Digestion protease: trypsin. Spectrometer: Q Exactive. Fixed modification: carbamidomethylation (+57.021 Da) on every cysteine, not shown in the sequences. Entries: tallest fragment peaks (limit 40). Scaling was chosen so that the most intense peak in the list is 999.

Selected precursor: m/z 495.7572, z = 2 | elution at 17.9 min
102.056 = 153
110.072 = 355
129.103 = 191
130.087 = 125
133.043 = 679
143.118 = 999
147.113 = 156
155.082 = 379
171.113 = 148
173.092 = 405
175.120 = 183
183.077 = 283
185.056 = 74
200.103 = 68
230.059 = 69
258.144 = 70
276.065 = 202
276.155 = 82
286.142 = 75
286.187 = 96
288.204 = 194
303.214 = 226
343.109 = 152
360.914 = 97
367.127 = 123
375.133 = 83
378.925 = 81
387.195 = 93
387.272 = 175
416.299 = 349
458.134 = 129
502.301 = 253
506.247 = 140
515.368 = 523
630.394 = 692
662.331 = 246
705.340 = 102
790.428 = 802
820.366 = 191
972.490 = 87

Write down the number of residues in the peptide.
It contains 8 residues.

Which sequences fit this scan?
EACDVIRK - firm

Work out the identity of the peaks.
  790.428 y6+
  630.394 y5+
  133.043 immonium C(cam)
  515.368 y4+
  173.092 a2+
  416.299 y3+
  183.077 b2-H2O+
  303.214 y2+
  276.065 internal CD
  129.103 y1-H2O+
  147.113 y1+
  102.056 a1+
  343.109 b3-H2O+
  458.134 b4-H2O+
  130.087 y1-NH3+
  286.187 y2-NH3+
  375.133 internal CDV
Probably co-isolated: GIDAQTEEK (2+, m/z 495.74): b2+ 171.113, y2+ 276.155, b3+ 286.142, y4+ 506.247, y6+ 705.340, y7+ 820.366